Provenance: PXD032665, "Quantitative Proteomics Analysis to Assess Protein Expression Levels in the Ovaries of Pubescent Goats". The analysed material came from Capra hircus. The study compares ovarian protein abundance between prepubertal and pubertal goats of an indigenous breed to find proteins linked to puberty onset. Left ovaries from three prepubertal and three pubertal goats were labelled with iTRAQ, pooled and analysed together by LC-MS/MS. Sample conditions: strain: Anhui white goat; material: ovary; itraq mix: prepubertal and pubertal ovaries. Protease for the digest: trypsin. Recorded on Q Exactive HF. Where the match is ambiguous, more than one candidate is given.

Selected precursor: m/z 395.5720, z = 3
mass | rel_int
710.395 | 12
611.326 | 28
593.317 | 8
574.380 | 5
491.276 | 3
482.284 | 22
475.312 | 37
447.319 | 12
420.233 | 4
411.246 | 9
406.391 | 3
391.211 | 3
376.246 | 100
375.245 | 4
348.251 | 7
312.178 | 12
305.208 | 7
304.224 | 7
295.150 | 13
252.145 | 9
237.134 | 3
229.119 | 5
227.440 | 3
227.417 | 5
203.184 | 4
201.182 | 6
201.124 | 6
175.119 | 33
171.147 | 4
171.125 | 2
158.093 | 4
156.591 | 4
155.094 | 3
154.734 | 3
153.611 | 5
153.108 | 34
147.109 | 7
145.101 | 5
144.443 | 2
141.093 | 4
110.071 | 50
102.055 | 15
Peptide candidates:
* [iTRAQ8plex]-AVVEAVHR [99%]
PTMs: an iTRAQ 8-plex tag on the N-terminus
Elemental formula: C45[13C]7H89N16[15N]O14
Precursor error: -3.2 ppm
Matched intensity: 75%
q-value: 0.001
Peak assignments: 102.06 is E immonium, 110.07 is H immonium, 156.59 is y2++, 158.09 is y1-NH3+, 175.12 is y1+, 201.12 is int VE-CO, 229.12 is int VE, 237.13 is int VH, 295.15 is y2-NH3+, 312.18 is y2+, 348.25 is a1+, 376.25 is b1+, 411.25 is y3+, 447.32 is a2+, 475.31 is b2+, 482.28 is y4+, 574.38 is b3+, 593.32 is y5-H2O+, 611.33 is y5+, 710.40 is y6+